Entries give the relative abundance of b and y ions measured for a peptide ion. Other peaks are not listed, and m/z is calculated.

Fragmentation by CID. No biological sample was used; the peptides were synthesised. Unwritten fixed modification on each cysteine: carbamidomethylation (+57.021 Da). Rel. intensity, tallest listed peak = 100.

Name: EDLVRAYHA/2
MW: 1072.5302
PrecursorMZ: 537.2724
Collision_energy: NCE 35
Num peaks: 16
227.1139 12 y2
245.0768 4 b2
358.1609 4 b3
390.1772 5 y3
415.2376 35 y7++
424.2191 2 b7++
457.2293 4 b4
461.2143 10 y4
472.7511 15 y8++
492.7485 100 b8++
613.3304 4 b5
617.3154 12 y5
684.3675 6 b6
716.3839 8 y6
829.4679 18 y7
847.4308 35 b7

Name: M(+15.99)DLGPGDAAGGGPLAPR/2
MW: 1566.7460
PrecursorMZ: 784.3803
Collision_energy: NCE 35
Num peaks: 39
263.0696 8 b2
272.1717 56 y2
343.2088 31 y3
362.7086 5 y8++
376.1537 23 b3
398.2272 8 y9++
433.1751 15 b4
433.7458 5 y10++
456.2929 8 y4
491.2592 5 y11++
519.7700 3 y12++
530.2279 8 b5
553.3456 28 y5
568.2964 31 y13++
587.2494 8 b6
596.8071 41 y14++
610.3671 26 y6
653.3491 59 y15++
667.3886 31 y7
702.2763 33 b7
710.8626 13 y16++
724.4100 100 y8
773.3134 21 b8
795.4471 49 y9
844.3505 26 b9
866.4843 41 y10
901.3720 10 b10
958.3935 13 b11
981.5112 13 y11
1015.4149 21 b12
1038.5327 18 y12
1112.4677 8 b13
1135.5854 59 y13
1192.6069 79 y14
1225.5518 33 b14
1296.5889 77 b15
1305.6909 8 y15
1393.6416 5 b16
1420.7179 8 y16

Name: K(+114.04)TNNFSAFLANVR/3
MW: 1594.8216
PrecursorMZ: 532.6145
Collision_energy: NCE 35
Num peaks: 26
175.1190 4 y1
229.6215 6 b3++
274.1874 5 y2
286.6794 9 y5++
344.1928 3 b2
360.2136 18 y6++
388.2303 32 y3
395.7321 15 y7++
403.6932 6 b6++
439.2481 26 y8++
458.2358 3 b3
459.2674 100 y4
512.7823 39 y9++
569.2880 47 b9++
569.8038 49 y10++
572.3515 45 y5
604.8066 32 b10++
626.8253 4 y11++
661.8280 6 b11++
677.3491 4 y12++
711.3622 11 b12++
719.4199 33 y6
790.4570 10 y7
806.3792 5 b6
877.4890 15 y8
1024.5575 3 y9

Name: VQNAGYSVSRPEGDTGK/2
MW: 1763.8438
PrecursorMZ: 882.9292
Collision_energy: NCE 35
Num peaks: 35
305.1819 38 y3
342.1772 8 b3
413.2143 9 b4
420.2089 2 y4
470.2358 4 b5
477.2303 25 y5
531.7700 4 b10++
566.7833 2 y11++
606.2729 4 y6
633.2991 10 b6
644.8177 1 b12++
648.3149 7 y12++
673.3284 3 b13++
703.3257 62 y7
712.3442 23 y14++
720.3311 5 b7
730.8419 3 b14++
769.3657 61 y15++
809.8764 8 b16++
819.3995 11 b8
833.3950 17 y16++
859.4268 29 y8
946.4589 77 y9
1045.5272 21 y10
1062.5327 77 b10
1132.5593 74 y11
1288.6281 43 b12
1295.6227 23 y12
1345.6495 3 b13
1352.6440 60 y13
1423.6812 12 y14
1460.6764 100 b14
1537.7241 24 y15
1561.7241 9 b15
1618.7456 5 b16

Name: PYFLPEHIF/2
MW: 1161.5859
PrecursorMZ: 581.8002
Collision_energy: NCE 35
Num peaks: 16
261.1234 37 b2
279.1703 5 y2
408.1918 49 b3
416.2292 10 y3
442.7187 62 b7++
499.2607 70 b8++
521.2758 44 b4
545.2719 5 y4
618.3286 2 b5
642.3246 100 y5
747.3712 4 b6
755.4086 32 y6
884.4301 21 b7
902.4771 65 y7
997.5142 4 b8
1065.5404 7 y8

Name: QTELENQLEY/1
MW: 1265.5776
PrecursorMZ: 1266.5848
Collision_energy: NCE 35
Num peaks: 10
552.2664 5 y4
601.2828 7 b5
666.3093 10 y5
715.3257 13 b6
795.3519 5 y6
843.3843 22 b7
908.4360 12 y7
956.4683 43 b8
1037.4786 7 y8
1085.5110 100 b9

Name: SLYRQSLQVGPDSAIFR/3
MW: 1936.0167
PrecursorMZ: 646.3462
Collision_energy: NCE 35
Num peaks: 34
201.1234 1 b2
322.1874 6 y2
403.2138 44 y7++
424.7349 5 b7++
431.7245 34 y8++
435.2714 8 y3
481.2587 29 y9++
488.7642 40 b8++
506.3085 5 y4
520.2878 5 b4
538.2984 57 b9++
545.2880 15 y10++
566.8091 100 b10++
593.3406 8 y5
601.8300 3 y11++
615.3355 2 b11++
672.8489 2 b12++
708.3675 5 y6
709.3754 3 y13++
716.3650 5 b13++
735.3784 3 b6
751.8835 7 b14++
787.4259 5 y14++
805.4203 83 y7
808.4255 6 b15++
848.4625 12 b7
862.4418 62 y8
868.9576 22 y15++
881.9598 4 b16++
961.5101 20 y9
976.5211 16 b8
1075.5895 14 b9
1089.5687 4 y10
1132.6110 13 b10

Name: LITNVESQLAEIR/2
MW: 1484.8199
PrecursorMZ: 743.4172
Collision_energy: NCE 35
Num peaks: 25
227.1754 4 b2
288.2030 26 y2
328.2231 4 b3
417.2456 45 y3
442.2660 4 b4
488.2827 41 y4
522.7878 1 y9++
541.3344 33 b5
579.8093 2 y10++
601.3668 24 y5
630.3331 47 y11++
670.3770 16 b6
686.8752 3 y12++
729.4254 15 y6
757.4091 2 b7
816.4574 45 y7
885.4677 11 b8
945.5000 100 y8
998.5517 21 b9
1044.5684 20 y9
1069.5887 25 b10
1158.6113 13 y10
1198.6313 21 b11
1259.6591 26 y11
1311.7155 13 b12

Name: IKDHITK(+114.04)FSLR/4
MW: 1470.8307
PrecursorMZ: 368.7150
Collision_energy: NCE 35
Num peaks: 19
175.1190 1 y1
247.6397 1 b4++
288.2030 6 y2
289.1678 1 y6+++
304.1818 3 b5++
317.5188 2 b7+++
326.8625 2 y7+++
354.7056 100 b6++
357.2133 14 b3
375.2350 8 y3
395.5523 4 b9+++
410.8912 3 y9+++
433.2481 5 y6++
453.5895 80 y10+++
475.7745 2 b7++
489.7902 1 y7++
494.2722 2 b4
522.3035 3 y4
558.3196 2 y8++

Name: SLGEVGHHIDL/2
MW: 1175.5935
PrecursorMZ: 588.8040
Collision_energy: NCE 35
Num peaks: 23
201.1234 9 b2
247.1288 7 y2
258.1448 5 b3
360.2129 2 y3
387.1874 10 b4
395.7140 6 y7++
409.2012 9 b8++
460.2352 2 y8++
465.7432 31 b9++
486.2558 5 b5
488.7460 59 y9++
497.2718 12 y4
523.2567 100 b10++
545.2880 7 y10++
634.3307 9 y5
680.3362 5 b7
691.3522 33 y6
790.4206 27 y7
817.3951 24 b8
919.4632 3 y8
930.4792 13 b9
976.4847 35 y9
1045.5061 1 b10

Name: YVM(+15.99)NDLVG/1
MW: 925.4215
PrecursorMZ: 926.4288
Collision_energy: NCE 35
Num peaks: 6
410.1744 3 b3
524.2173 2 b4
639.2443 10 b5
664.2971 3 y6
752.3284 46 b6
851.3968 100 b7

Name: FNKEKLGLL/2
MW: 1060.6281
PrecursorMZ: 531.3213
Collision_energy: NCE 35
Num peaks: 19
245.1860 24 y2
262.1186 38 b2
302.2074 4 y3
380.7213 3 b6++
390.2136 9 b3
400.7657 56 y7++
409.2320 3 b7++
415.2915 9 y4
457.7871 87 y8++
465.7740 100 b8++
519.2562 20 b4
543.3865 24 y5
647.3511 12 b5
672.4291 88 y6
760.4352 20 b6
800.5240 99 y7
817.4567 10 b7
914.5670 6 y8
930.5407 12 b8

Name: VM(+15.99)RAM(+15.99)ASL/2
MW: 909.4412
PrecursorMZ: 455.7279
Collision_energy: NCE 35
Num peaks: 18
132.1019 2 y1
219.1339 21 y2
247.1111 6 b2
290.1711 7 y3
311.1460 4 b5++
332.6760 5 y6++
346.6646 14 b6++
390.1806 100 b7++
403.2122 6 b3
406.1937 2 y7++
437.2065 14 y4
474.2493 5 b4
508.2436 2 y5
621.2847 21 b5
664.3447 18 y6
692.3218 30 b6
779.3539 14 b7
811.3801 3 y7